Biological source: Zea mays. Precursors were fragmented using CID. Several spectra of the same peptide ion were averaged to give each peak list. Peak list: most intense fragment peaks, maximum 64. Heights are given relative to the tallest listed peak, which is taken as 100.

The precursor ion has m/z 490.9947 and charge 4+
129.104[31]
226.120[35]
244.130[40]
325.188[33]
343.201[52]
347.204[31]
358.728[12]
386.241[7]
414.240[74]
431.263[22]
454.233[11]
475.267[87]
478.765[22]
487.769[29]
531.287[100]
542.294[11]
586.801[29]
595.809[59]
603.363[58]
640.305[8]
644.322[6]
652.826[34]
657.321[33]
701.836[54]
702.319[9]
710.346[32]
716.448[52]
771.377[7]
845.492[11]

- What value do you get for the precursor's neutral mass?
  1959.950 Da, where the mass equals 4 times (m/z − 1.00728).

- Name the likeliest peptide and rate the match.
  DKVAQDNESEELKQTAR
Match probability: 0.99

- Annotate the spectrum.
  226.120 [b2-H2O], 244.130 [b2], 325.188 [b3-H2O], 343.201 [b3], 347.204 [y3], 358.728 [y6 2+], 386.241 [a4], 414.240 [b4], 475.267 [y4], 478.765 [y8-H2O 2+], 487.769 [y8 2+], 531.287 [y9 2+], 542.294 [b5], 586.801 [y10-H2O 2+], 595.809 [y10 2+], 603.363 [y5], 640.305 [b6-NH3], 644.322 [y11-NH3 2+], 652.826 [y11 2+], 657.321 [b6], 701.836 [y12-NH3 2+], 710.346 [y12 2+], 716.448 [y6], 771.377 [b7], 845.492 [y7]

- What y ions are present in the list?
  y3, y4, y5, y6, y7, y8, y9, y10, y11 and y12.

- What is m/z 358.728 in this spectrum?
  The peak at m/z 358.728 comes from y6 2+, that is, the last 6 residues (LKQTAR), charge 2+.